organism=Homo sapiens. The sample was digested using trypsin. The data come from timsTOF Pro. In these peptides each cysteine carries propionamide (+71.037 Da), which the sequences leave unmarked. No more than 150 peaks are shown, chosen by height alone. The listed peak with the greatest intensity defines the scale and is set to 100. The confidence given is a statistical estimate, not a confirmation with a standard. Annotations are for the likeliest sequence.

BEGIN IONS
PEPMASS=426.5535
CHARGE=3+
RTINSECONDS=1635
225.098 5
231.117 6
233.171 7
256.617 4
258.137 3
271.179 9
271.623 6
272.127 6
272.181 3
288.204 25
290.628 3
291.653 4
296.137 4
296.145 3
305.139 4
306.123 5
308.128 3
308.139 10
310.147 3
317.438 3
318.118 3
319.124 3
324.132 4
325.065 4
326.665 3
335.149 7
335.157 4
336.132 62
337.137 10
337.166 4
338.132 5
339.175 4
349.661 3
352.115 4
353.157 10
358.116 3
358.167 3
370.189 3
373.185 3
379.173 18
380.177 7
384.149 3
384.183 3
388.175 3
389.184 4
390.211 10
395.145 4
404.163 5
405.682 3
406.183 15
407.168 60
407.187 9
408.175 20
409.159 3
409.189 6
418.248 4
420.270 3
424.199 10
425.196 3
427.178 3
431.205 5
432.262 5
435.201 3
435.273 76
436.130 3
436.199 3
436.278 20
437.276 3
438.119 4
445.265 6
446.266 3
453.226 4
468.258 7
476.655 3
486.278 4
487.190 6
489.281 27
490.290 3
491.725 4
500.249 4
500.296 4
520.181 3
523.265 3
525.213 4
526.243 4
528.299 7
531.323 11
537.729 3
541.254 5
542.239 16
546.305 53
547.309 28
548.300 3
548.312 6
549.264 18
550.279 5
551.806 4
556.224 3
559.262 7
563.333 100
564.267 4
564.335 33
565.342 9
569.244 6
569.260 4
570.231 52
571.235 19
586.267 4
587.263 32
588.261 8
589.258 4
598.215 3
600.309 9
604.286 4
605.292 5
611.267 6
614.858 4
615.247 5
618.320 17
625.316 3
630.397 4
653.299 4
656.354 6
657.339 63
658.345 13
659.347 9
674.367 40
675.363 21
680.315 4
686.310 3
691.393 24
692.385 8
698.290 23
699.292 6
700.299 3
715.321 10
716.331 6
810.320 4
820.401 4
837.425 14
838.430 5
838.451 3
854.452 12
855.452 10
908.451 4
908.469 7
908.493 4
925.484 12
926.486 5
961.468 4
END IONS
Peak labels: 288.204 (y_2 +LR), 435.273 (y_3 +F), 563.333 (y_4 +Q), 691.393 (y_5 +Q), 854.452 (y_6 +Y), 925.484 (y_7 +A), 353.157 (b_3 +QSH), 424.199 (b_4 +A), 587.263 (b_5 +Y), 715.321 (b_6 +Q), 358.167 (b_6++), 271.179 (y_2-NH3), 418.248 (y_3-NH3), 546.305 (y_4-NH3), 674.367 (y_5-NH3), 837.425 (y_6-NH3), 908.469 (y_7-NH3), 523.265 (y_8-NH3++), 335.149 (b_3-H2O), 336.132 (b_3-NH3), 406.183 (b_4-H2O), 407.168 (b_4-NH3), 569.244 (b_5-H2O), 570.231 (b_5-NH3), 698.290 (b_6-NH3), 559.262 (a_5), 225.098 (int SH), 296.137 (int SHA), 272.181 (y_2-NH3 13C), 337.137 (b_3-NH3 13C), 407.187 (b_4-H2O 13C), 408.175 (b_4-NH3 13C), 436.278 (y_3 13C), 547.309 (y_4-NH3 13C), 548.312 (y_4-NH3 13C2), 564.335 (y_4 13C), 565.342 (y_4 13C2), 571.235 (b_5-NH3 13C), 588.261 (b_5 13C), 699.292 (b_6-NH3 13C), 700.299 (b_6-NH3 13C2), 838.430 (y_6-NH3 13C), 855.452 (y_6 13C), 926.486 (y_7 13C)
Candidates, best first:
#1 QSHAYQQFLR - very strong
Modified residues: none
Calculated monoisotopic mass: 1276.6313 Da
Precursor error: +5.8 ppm
Backbone bonds with an ion: 6 of 9
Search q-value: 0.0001
Organism: Homo sapiens
Precursor neutral mass: 1276.639 Da
Cleavage: one end was not made by the enzyme
Residues the ladder does not order: Q1-H3, L9-R10